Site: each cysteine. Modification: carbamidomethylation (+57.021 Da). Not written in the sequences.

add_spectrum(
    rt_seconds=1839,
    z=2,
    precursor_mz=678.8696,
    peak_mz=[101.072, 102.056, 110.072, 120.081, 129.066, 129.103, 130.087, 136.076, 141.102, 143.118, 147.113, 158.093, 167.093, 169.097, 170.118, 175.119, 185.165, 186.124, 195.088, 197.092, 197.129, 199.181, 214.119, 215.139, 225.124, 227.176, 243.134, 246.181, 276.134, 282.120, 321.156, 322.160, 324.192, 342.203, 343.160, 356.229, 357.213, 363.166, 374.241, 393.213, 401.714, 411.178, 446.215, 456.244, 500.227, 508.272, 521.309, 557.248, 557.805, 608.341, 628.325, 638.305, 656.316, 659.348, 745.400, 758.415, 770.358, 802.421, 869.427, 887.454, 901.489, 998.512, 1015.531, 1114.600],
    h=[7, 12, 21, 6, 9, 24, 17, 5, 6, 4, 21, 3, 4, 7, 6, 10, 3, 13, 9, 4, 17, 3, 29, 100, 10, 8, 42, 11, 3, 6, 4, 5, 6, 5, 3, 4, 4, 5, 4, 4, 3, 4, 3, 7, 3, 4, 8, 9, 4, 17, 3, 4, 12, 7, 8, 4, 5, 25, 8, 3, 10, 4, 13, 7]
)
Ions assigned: y1 = 147.113, y2 = 246.181, y3 = 374.241, y4 = 521.309, y5 = 608.341, y6 = 745.400, y7 = 802.421, y7++ = 401.714, y8 = 901.489, y9 = 1015.531, y9++ = 508.272, y10 = 1114.600, y10++ = 557.805, b2 = 243.134, b3 = 342.203, b4 = 456.244, y1-H2O = 129.103, y1-NH3 = 130.087, y3-H2O = 356.229, y3-NH3 = 357.213, y9-NH3 = 998.512, b2-H2O = 225.124, b3-H2O = 324.192, a1 = 102.056, a2 = 215.139, internal GH-CO = 167.093, internal VN-CO = 186.124, internal GH = 195.088, internal VN = 214.119, internal FQ = 276.134, internal GHS = 282.120, internal SFQ = 363.166, internal HSFQ = 500.227, immonium Q = 101.072, immonium H = 110.072, immonium F = 120.081
Call: EIVNVGHSFQVK, 99%
Modifications: none
Calculated monoisotopic mass: 1355.7197 Da
Mass error: +3.6 ppm
Explained intensity: 74%
Bond coverage: 10 of 11
From protein: Carbonic anhydrase 1 (CA1, P00917)
Location: 59-70
Taxon: Equus caballus
Precursor neutral mass: 1355.725 Da
Order not fixed by the main ion series: E1-I2

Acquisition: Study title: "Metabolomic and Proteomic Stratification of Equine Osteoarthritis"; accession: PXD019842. Origin (species): Equus caballus. Sample details: material: synovial fluid; extract: native (no depletion). Protease used: trypsin. Measured on Q Exactive.